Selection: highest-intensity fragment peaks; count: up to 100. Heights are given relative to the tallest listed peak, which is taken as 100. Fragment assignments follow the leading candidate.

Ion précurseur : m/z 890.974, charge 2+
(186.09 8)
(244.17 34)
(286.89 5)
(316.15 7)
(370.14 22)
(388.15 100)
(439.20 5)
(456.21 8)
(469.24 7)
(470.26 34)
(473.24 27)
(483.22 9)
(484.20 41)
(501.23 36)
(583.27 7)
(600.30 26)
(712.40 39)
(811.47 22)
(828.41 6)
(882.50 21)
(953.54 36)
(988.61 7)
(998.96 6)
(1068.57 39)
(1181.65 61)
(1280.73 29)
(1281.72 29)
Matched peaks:
186.09: b2
244.17: y2
316.15: internal SDL
370.14: b4-H2O
388.15: b4
470.26: y4
473.24: a5
483.22: b5-H2O
501.23: b5
600.30: b6
712.40: y7
811.47: y8
828.41: b8
882.50: y9
953.54: y10
1068.57: y11
1181.65: y12
1280.73: y13
1281.72: y13 iso1
Peptide: [+57.0215]-AGSDLVLDAAVGGKPEPK (prob. 50%); AGSD[+57.0215]LVLDAAVGGKPEPK (prob. 5%)
The fragments leave the site open.

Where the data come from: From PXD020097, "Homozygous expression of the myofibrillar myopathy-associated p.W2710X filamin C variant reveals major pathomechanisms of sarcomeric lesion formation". The sample is from Mus musculus. Sample details: material: soleus muscle fiber sarcoplasm, laser-microdissected; extract: tryptic digest. Digestion of the proteins employed trypsin. Note that the instrument was Q Exactive.